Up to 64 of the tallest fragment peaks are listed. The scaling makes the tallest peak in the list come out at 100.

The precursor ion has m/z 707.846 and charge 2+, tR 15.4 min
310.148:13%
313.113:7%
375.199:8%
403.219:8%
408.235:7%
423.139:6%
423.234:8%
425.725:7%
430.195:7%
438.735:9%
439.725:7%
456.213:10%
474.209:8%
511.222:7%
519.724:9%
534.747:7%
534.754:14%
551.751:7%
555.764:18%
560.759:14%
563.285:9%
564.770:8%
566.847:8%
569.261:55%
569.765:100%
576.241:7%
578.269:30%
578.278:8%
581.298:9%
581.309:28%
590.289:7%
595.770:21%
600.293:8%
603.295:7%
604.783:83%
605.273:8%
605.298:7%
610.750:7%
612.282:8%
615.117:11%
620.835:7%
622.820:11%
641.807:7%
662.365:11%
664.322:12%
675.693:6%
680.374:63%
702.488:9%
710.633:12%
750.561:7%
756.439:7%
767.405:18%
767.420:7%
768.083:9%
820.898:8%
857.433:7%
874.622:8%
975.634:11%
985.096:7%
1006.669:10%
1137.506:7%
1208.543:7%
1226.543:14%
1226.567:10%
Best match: TAHLSAVSEDGSAVA, probability 0.99
PTMs: none; Monoisotopic mass: 1413.6736 Da; Intensity explained: 41%; Backbone bonds with an ion: 8 of 14; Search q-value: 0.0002; Protein: Glutathione hydrolase 1 proenzyme (Ggt1, Q60928); Organism: Mus musculus; Precursor neutral mass: 1413.677 Da
Assignments:
604.783: b13-H2O++
680.374: b7+
569.261: b12-H2O++
578.269: b12++
581.309: b6+
767.405: b8+
534.754: b11++
310.148: b3+
662.365: b7-H2O+
1226.567: b13+
375.199: b8-H2O++
423.234: b4+
1137.506: b12-H2O+
439.725: b9-H2O++
1208.543: b13-H2O+

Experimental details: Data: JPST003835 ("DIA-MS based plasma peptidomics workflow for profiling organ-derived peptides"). The sample derives from Mus musculus. Conditions of this sample: material: kidney; extract: endogenous peptide extract. Protease: none. Tandem mass spectra were obtained on timsTOF HT.